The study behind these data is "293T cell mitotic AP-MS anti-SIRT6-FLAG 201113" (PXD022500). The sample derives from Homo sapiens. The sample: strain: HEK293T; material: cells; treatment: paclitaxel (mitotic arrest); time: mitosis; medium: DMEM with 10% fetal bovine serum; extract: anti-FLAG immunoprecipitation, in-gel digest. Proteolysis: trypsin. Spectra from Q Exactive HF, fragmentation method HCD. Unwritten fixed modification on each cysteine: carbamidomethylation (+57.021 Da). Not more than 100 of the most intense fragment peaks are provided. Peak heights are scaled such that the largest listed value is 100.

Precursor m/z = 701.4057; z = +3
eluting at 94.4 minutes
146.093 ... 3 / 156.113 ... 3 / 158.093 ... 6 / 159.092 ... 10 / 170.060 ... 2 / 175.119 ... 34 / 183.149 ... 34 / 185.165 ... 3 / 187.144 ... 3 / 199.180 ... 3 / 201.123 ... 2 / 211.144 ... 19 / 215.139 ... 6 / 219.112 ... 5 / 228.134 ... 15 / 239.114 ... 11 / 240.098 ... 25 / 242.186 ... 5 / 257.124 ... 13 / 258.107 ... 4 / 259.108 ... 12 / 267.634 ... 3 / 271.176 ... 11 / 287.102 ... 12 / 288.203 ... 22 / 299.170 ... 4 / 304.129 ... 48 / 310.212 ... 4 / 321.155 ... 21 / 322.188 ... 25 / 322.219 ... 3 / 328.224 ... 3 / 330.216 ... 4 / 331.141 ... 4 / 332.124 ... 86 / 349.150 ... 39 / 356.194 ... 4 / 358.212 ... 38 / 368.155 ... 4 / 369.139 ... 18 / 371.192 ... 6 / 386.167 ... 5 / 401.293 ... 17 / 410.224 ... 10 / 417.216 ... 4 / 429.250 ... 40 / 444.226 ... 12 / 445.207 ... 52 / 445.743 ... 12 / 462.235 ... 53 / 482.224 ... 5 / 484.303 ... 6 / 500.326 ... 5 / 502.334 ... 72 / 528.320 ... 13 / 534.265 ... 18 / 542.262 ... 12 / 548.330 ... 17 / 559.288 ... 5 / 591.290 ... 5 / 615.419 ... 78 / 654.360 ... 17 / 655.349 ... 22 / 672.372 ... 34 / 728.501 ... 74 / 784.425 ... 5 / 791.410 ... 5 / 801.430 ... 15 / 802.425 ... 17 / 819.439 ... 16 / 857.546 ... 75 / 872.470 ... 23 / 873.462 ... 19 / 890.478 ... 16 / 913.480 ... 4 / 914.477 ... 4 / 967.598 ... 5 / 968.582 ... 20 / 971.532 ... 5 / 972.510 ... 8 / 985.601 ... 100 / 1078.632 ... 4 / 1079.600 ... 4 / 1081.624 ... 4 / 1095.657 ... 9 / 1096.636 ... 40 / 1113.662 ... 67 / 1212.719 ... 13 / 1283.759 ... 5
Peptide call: not identified